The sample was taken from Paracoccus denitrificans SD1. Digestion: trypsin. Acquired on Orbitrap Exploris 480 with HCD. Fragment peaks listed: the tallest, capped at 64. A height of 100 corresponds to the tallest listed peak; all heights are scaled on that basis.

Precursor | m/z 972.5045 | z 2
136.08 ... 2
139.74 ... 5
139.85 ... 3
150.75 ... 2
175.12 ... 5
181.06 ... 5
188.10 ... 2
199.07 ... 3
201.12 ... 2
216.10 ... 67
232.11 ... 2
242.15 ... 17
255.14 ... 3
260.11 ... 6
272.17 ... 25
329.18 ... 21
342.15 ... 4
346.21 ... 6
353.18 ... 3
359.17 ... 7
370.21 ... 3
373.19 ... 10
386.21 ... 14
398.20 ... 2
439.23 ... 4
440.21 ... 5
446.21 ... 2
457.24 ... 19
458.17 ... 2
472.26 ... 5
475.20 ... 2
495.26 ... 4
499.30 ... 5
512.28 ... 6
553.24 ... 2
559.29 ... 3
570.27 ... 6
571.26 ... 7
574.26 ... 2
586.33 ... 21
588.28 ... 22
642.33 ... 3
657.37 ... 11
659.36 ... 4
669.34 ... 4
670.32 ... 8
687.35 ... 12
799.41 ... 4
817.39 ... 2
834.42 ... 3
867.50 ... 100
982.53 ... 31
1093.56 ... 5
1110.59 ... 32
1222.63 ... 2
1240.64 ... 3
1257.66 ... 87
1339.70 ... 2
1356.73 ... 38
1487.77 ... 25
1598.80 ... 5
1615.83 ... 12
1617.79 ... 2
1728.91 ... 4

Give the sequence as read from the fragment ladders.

The precursor sits at m/z 972.5045 with charge 2+, so the neutral mass is 1942.994 Da.

Starting from water plus a proton (19.018), the y series reads from the C-terminus:
y1 175.12: +156.10 = R
y2 272.17: +97.05 = P
y3 386.21: +114.04 = N
y4 499.30: +113.09 = L/I
y5 586.33: +87.03 = S
y6 657.37: +71.04 = A
y8 867.50: +210.13 = a gap that fits L/I + P (order open)
y9 982.53: +115.03 = D
y10 1110.59: +128.06 = Q
y11 1257.66: +147.07 = F
y12 1356.73: +99.07 = V
y13 1487.77: +131.04 = M
y14 1615.83: +128.06 = Q
y15 1728.91: +113.08 = L/I
Delta mass, final y ion to intact peptide (MH+): 215.09 = a gap that fits N + T, or Q + S (order open)

b ladder, starting at 1.007 for a proton, read from the N-terminus:
b2 216.10: +215.09 = a gap that fits N + T, or Q + S (order open)
b3 329.18: +113.08 = L/I
b4 457.24: +128.06 = Q
b5 588.28: +131.04 = M
b6 687.35: +99.07 = V
b7 834.42: +147.07 = F

So far the sequence reads {215.09}LQMVFQD{210.13}ASLNPR, with masses in place of the unread parts. L is written for L/I.

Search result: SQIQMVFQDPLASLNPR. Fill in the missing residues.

- SQ: calculated 215.091, observed 215.09
- PL: calculated 210.137, observed 210.13
The whole peptide comes to 1942.993 Da, against 1942.994 measured.

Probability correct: 99%
Peak labels:
| m/z | ion |
|---|---|
| 175.12 | y1 |
| 272.17 | y2 |
| 386.21 | y3 |
| 499.30 | y4 |
| 586.33 | y5 |
| 657.37 | y6 |
| 867.50 | y8 |
| 982.53 | y9 |
| 1110.59 | y10 |
| 1257.66 | y11 |
| 1356.73 | y12 |
| 1487.77 | y13 |
| 1615.83 | y14 |
| 1728.91 | y15 |
| 216.10 | b2 |
| 329.18 | b3 |
| 457.24 | b4 |
| 588.28 | b5 |
| 687.35 | b6 |
| 834.42 | b7 |
| 255.14 | y2-NH3 |
| 1093.56 | y10-NH3 |
| 1240.64 | y11-NH3 |
| 1339.70 | y12-NH3 |
| 1598.80 | y14-NH3 |
| 799.41 | y14-H2O++ |
| 199.07 | b2-NH3 |
| 439.23 | b4-H2O |
| 440.21 | b4-NH3 |
| 570.27 | b5-H2O |
| 571.26 | b5-NH3 |
| 669.34 | b6-H2O |
| 670.32 | b6-NH3 |
| 817.39 | b7-NH3 |
| 188.10 | a2 |
| 659.36 | a6 |
| 201.12 | internal SL |
| 232.11 | internal QM-CO |
| 242.15 | internal QI |
| 260.11 | internal QM |
| 359.17 | internal QMV |
| 370.21 | internal QIQ |
| 373.19 | internal IQM |
| 472.26 | internal IQMV |